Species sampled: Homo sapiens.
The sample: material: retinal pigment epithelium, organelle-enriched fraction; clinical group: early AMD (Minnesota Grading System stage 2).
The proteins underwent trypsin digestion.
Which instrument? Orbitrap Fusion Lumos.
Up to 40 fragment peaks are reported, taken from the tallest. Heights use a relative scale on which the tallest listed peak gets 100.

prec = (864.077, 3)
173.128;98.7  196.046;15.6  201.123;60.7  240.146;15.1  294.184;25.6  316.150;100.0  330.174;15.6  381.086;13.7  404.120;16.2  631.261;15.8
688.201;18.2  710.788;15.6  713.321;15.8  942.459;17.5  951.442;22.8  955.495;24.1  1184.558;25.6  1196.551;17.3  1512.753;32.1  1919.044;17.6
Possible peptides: {"SLDLFNC(+57.02)EVTNLNDYRENVFK": "highly likely"}
Theoretical neutral mass: 2589.2170 Da; Explained intensity: 66%; From protein: Acidic leucine-rich nuclear phosphoprotein 32 family member A (ANP32A, P39687); Organism: Homo sapiens; Residues whose order the peaks leave open: S1-L2, L4-V9, T10-L12, N13-D14, Y15-V19, F20-K21
Fragment matches: 173.128 -> a2, 201.123 -> b2, 294.184 -> y2, 316.150 -> b3, 404.120 -> internal NC(+57.02)E, 955.495 -> y7, 1184.558 -> y9, 1512.753 -> y12